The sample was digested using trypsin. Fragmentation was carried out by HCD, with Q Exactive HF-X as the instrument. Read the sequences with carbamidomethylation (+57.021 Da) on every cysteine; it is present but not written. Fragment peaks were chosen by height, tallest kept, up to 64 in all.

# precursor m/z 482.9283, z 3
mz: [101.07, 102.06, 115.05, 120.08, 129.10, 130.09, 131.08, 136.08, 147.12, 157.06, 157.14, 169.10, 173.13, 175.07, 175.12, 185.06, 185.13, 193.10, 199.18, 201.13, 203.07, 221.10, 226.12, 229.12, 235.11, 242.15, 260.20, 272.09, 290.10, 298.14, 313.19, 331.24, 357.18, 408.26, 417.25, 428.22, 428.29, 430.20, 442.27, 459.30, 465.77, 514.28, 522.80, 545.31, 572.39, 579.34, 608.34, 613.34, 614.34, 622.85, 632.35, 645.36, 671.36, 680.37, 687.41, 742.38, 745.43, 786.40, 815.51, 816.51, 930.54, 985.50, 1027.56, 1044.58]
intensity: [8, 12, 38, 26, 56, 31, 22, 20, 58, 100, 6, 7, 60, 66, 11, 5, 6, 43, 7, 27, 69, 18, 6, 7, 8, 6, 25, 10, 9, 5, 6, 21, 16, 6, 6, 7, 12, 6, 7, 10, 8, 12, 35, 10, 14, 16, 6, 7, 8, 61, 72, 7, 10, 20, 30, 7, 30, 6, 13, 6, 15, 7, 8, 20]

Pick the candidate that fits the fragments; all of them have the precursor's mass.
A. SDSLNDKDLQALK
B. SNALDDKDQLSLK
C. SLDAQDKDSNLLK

A, i.e. SDSLNDKDLQALK.

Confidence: 99%
What each peak is: {"203.07": "b(2)", "175.07": "a(2)", "622.85": "y(11)(2+)", "173.13": "internal-SL-CO", "147.12": "y(1)", "129.10": "y(1)-H2O", "522.80": "y(9)(2+)", "130.09": "y(1)-NH3", "687.41": "y(6)", "201.13": "internal-SL", "260.20": "y(2)", "331.24": "y(3)", "1044.58": "y(9)", "680.37": "y(12)(2+)", "579.34": "y(10)(2+)", "357.18": "internal-DLQ", "930.54": "y(8)", "572.39": "y(5)", "815.51": "y(7)", "514.28": "y(9)-NH3(2+)", "459.30": "y(4)", "272.09": "b(3)-H2O", "671.36": "y(12)-H2O(2+)", "290.10": "b(3)", "614.34": "y(11)-NH3(2+)", "1027.56": "y(9)-NH3", "465.77": "y(8)(2+)", "101.07": "immonium Q", "229.12": "internal-DL", "442.27": "y(4)-NH3", "428.22": "internal-DLQA", "185.13": "internal-AL", "242.15": "internal-LQ", "408.26": "y(7)(2+)", "157.14": "internal-AL-CO", "313.19": "internal-LQA", "430.20": "internal-DSLN", "185.06": "b(2)-H2O"}